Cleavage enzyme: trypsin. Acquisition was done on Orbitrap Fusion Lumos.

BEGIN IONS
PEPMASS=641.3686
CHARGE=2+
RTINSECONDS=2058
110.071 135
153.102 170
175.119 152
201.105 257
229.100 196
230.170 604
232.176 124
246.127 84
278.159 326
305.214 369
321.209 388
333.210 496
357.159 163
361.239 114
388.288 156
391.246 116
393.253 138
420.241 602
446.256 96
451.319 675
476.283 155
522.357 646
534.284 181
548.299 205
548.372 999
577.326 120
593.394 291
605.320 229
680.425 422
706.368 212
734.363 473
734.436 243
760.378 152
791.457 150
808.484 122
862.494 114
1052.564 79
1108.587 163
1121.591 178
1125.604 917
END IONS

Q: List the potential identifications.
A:
  [TMTpro]-GGDAEPK[TMTpro]: probable

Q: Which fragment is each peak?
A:
305.214: cleaved tag
451.319: y1
534.284: b3
548.372: y2
577.326: a4
605.320: b4
706.368: a5
734.363: b5

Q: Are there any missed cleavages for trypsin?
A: No, none.

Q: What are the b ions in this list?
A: b3, b4 and b5.

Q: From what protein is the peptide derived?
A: Nhs protein (Nhs, B7ZWM3), residues 511 to 517.